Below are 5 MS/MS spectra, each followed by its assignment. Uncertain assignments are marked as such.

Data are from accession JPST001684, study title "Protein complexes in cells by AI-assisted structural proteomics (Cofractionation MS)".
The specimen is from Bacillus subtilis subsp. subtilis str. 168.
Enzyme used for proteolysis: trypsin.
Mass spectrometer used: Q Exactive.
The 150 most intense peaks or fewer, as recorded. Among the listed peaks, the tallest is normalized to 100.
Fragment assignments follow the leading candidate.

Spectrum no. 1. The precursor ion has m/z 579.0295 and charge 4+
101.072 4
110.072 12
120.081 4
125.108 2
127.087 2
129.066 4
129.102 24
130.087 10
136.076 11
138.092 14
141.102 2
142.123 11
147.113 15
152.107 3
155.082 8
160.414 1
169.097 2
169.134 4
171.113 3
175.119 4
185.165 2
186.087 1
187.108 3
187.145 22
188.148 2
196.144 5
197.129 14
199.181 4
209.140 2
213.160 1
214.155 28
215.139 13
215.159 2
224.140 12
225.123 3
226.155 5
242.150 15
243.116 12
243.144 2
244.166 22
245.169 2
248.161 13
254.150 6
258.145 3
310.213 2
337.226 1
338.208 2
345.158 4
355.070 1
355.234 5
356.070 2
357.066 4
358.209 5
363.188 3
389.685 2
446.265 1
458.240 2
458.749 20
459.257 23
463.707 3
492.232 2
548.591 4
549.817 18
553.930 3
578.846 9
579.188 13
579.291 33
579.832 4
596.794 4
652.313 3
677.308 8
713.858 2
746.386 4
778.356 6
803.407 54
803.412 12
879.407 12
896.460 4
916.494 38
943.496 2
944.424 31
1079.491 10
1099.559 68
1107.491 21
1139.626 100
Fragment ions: no assignments
Plausible peptides: none found

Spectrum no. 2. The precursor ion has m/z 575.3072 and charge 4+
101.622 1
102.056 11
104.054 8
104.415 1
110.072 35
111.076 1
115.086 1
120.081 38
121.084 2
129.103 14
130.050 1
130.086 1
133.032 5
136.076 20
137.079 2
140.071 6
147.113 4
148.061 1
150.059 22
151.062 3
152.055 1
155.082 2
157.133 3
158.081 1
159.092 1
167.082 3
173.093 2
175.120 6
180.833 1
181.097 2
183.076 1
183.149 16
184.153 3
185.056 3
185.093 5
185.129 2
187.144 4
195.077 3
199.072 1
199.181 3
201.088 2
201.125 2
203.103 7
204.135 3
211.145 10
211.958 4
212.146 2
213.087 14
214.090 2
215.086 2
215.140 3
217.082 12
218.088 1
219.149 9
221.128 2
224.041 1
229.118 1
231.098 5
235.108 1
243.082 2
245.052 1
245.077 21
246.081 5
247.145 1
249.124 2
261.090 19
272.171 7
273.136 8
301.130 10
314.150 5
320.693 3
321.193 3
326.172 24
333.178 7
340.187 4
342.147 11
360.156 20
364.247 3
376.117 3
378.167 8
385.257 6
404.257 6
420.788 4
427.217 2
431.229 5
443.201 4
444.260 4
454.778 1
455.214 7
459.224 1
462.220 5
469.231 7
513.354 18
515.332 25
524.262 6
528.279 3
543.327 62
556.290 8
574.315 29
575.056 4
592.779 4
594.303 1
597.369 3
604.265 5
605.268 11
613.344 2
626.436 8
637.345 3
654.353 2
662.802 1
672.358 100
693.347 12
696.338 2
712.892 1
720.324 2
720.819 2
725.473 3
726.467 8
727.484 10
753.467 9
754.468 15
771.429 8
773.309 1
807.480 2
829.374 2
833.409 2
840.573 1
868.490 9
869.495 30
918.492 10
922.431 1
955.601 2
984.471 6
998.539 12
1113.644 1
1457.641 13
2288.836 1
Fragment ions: y1 at 175.120, y2 at 272.171, y3 at 385.257, y4 at 513.354, y5 at 626.436, y6 at 727.484, y6²⁺ at 364.247, y7 at 840.573, y7²⁺ at 420.788, y8 at 955.601, b2 at 301.130, b4 at 443.201, b5 at 556.290, b6 at 693.347, b8 at 984.471, b10²⁺ at 592.779, b13 at 1457.641, y11-NH3²⁺ at 613.344, y13-NH3²⁺ at 712.892, b12-H2O²⁺ at 662.802, b13-H2O²⁺ at 720.324, a2 at 273.136, p⁴⁺ at 575.056, imm. E at 102.056, imm. H at 110.072, imm. Y at 136.076, imm. H isotope at 111.076, imm. Y isotope at 137.079, b13-H2O²⁺ isotope at 720.819
Plausible peptides:
#1 HYAALHYQAEGTDLTIKLPR at M+1 - almost certain, 99%
Backbone bonds with an ion: 14 of 19
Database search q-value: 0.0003
Taxon: Bacillus subtilis

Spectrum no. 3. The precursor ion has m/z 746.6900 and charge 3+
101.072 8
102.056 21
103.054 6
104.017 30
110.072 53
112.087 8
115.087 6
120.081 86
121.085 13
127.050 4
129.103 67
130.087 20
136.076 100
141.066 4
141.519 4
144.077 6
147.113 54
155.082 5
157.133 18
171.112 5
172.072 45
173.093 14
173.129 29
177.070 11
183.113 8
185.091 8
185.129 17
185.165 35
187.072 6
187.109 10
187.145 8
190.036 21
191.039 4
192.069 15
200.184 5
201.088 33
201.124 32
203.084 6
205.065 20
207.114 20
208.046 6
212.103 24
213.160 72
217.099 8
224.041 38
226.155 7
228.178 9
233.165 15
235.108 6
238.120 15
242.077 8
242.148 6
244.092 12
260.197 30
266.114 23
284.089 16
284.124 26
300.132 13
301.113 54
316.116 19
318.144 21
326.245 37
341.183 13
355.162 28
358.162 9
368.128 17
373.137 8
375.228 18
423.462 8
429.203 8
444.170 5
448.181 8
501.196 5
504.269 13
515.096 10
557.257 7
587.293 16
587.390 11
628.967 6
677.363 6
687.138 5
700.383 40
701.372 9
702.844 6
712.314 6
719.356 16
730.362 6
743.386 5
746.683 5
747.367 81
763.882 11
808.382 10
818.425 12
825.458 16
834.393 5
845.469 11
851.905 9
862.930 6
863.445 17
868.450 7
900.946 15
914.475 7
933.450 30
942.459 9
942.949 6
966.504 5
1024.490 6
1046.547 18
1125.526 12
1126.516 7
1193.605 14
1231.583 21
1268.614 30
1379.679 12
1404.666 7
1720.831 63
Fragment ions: y4 at 587.293, y5 at 700.383, y7 at 914.475, y11 at 1379.679, y12²⁺ at 763.882, y14 at 1720.831, y15²⁺ at 942.459, b3 at 284.124, b4 at 355.162, b7 at 712.314, y14-H2O²⁺ at 851.905, y15-H2O²⁺ at 933.450, b3-H2O at 266.114, b5-NH3 at 501.196, a2 at 185.091, imm. E at 102.056, imm. H at 110.072, imm. R-NH3 at 112.087, imm. F at 120.081, imm. Y at 136.076, imm. F isotope at 121.085
Plausible peptides:
#1 Q[Ammonia-loss]TAAYGHFGRHDVDLPWER - less likely, 30%
#2 another sequence or form - more likely than not, 70%

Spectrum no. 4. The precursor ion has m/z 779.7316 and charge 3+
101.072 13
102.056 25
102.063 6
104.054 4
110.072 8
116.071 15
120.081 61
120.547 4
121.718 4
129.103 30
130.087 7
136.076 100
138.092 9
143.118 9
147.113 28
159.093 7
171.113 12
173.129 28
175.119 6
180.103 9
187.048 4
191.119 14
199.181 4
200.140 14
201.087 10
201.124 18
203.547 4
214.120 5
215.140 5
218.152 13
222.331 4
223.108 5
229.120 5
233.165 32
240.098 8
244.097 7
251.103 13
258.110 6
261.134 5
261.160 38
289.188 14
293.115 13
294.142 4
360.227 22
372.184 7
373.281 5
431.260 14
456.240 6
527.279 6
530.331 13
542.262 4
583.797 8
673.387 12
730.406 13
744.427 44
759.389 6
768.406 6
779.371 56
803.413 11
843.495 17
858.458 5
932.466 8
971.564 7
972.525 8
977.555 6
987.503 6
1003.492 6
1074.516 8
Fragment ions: y1 at 147.113, y2 at 218.152, y3 at 289.188, y5 at 431.260, y6 at 530.331, y7 at 673.387, y8 at 744.427, y9 at 843.495, y10 at 971.564, b2 at 261.160, b3 at 360.227, b7 at 759.389, b8 at 858.458, b9 at 987.503, y1-H2O at 129.103, y1-NH3 at 130.087, y2-H2O at 200.140, y2-NH3 at 201.124, a2 at 233.165, int. AV-CO at 143.118, int. AV at 171.113, int. AAA at 214.120, int. SY-CO at 223.108, int. VE at 229.120, int. EQ-H2O at 240.098, int. SY at 251.103, int. EQ at 258.110, int. YE at 293.115, imm. Q at 101.072, imm. E at 102.056, imm. F at 120.081, imm. Y at 136.076
Plausible peptides:
#1 FIVGPC[+71.0371]AVESYEQVAE[+14.0157]VAAAAK - about even, 40%
#2 another sequence or form - about even, 60%

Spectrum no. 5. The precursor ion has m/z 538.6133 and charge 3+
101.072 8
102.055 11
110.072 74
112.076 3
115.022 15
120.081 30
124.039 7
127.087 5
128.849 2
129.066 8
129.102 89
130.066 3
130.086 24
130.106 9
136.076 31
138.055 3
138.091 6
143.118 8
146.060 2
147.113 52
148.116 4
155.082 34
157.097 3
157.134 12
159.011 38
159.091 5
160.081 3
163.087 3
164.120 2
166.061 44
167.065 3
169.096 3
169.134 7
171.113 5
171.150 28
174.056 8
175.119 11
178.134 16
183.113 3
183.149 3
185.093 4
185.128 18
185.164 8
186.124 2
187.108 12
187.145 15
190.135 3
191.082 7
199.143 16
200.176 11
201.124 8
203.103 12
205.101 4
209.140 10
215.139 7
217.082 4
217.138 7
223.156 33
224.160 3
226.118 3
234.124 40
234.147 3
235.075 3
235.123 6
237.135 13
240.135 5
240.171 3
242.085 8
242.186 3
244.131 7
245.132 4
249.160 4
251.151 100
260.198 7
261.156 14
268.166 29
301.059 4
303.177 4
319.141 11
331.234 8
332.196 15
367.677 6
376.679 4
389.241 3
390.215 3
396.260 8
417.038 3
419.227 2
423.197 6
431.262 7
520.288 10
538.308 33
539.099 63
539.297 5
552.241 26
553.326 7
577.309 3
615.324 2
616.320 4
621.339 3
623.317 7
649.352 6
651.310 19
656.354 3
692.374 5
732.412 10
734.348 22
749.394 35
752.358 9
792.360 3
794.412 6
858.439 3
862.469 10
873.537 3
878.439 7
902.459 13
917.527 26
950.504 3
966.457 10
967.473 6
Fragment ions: y1 at 147.113, y2 at 261.156, y3 at 332.196, y4 at 431.262, y5 at 621.339, y6 at 692.374, y7 at 749.394, y8 at 862.469, b2 at 237.135, b4 at 423.197, b5 at 552.241, b6 at 651.310, b7 at 752.358, b7²⁺ at 376.679, y1-H2O at 129.102, y1-NH3 at 130.086, y2-NH3 at 244.131, b7-H2O at 734.348, b7-H2O²⁺ at 367.677, a2 at 209.140, a6 at 623.317, int. GAW[Trp->Kynurenin] at 319.141, imm. E at 102.055, imm. H at 110.072, imm. W at 159.091, y1-H2O isotope at 130.106, y1 isotope at 148.116
Plausible peptides:
#1 HVGEEVTIGAW[Trp->Kynurenin]VANK - highly likely, 90%
Backbone bonds with an ion: 12 of 14
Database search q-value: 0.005
Taxon: Bacillus subtilis